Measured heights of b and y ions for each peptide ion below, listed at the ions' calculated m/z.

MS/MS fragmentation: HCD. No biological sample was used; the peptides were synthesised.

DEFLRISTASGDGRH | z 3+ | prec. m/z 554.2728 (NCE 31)
156.0768 = 170 y1+
185.1033 = 60 y3++
242.6168 = 30 y4++
245.0768 = 639 b2+
271.1275 = 130 y5++
314.6435 = 440 y6++
331.1689 = 40 b5++
350.1621 = 140 y7++
369.1993 = 320 y3+
387.7109 = 30 b6++
392.1452 = 110 b3+
400.6859 = 50 y8++
431.2269 = 40 b7++
444.2019 = 30 y9++
481.7507 = 40 b8++
484.2263 = 160 y4+
517.2693 = 20 b9++
541.2477 = 569 y5+
560.7853 = 20 b10++
578.7945 = 180 y11++
628.2798 = 809 y6+
635.3365 = 420 y12++
661.3304 = 150 b5+
699.3169 = 260 y7+
708.8707 = 999 y13++
753.3708 = 50 b14++
774.4145 = 100 b6+
800.3646 = 100 y8+
861.4465 = 110 b7+
887.3966 = 50 y9+
962.4942 = 170 b8+
1000.4807 = 10 y10+
1033.5312 = 140 b9+
1120.5634 = 10 b10+

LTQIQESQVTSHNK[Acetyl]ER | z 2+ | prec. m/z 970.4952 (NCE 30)
175.1190 = 210 y1+
215.1390 = 50 b2+
304.1616 = 90 y2+
343.1976 = 729 b3+
456.2816 = 250 b4+
474.2671 = 200 y3+
584.3402 = 50 b5+
588.3100 = 370 y4+
678.8287 = 30 y11++
713.3828 = 90 b6+
725.3689 = 330 y5+
733.8654 = 110 b13++
742.8580 = 120 y12++
799.4001 = 270 y13++
800.4149 = 130 b7+
812.4009 = 470 y6+
863.4294 = 170 y14++
883.4394 = 30 b15++
913.4486 = 999 y7+
913.9532 = 150 y15++
928.4734 = 70 b8+
1012.5170 = 490 y8+
1027.5419 = 40 b9+
1140.5756 = 340 y9+
1227.6077 = 799 y10+
1356.6503 = 559 y11+
1466.7234 = 80 b13+
1484.7089 = 470 y12+
1597.7928 = 120 y13+

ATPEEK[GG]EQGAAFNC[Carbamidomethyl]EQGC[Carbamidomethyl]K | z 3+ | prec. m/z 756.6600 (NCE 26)
147.1128 = 50 y1+
173.0921 = 240 b2+
307.1435 = 40 y2+
364.1649 = 160 y3+
391.1520 = 30 y6++
448.1735 = 70 y7++
492.2235 = 290 y4+
514.2382 = 20 b8++
521.7077 = 150 y8++
528.2300 = 90 b5+
557.2263 = 90 y9++
578.2675 = 30 b10++
613.7860 = 10 b11++
621.2661 = 130 y5+
685.2848 = 30 y12++
744.3417 = 10 b13++
770.3679 = 10 b6+
781.2968 = 240 y6+
870.8751 = 60 y14++
895.3397 = 470 y7+
935.3964 = 70 y15++
999.9177 = 50 y16++
1027.4691 = 20 b8+
1042.4081 = 410 y8+
1048.4440 = 999 y17++
1113.4452 = 300 y9+
1155.5277 = 20 b10+
1184.4823 = 60 y10+
1226.5648 = 20 b11+
1241.5038 = 120 y11+
1369.5624 = 20 y12+
1498.6050 = 20 y13+

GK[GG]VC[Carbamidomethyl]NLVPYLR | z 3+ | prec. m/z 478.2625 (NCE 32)
175.1190 = 70 y1+
274.6632 = 100 y4++
288.2030 = 20 y2+
300.1666 = 20 b2+
337.1580 = 20 b5++
393.7000 = 20 b6++
399.2350 = 30 b3+
451.2664 = 60 y3+
548.3191 = 999 y4+
559.2657 = 30 b4+
647.3875 = 70 y5+
673.3086 = 130 b5+
786.3927 = 170 b6+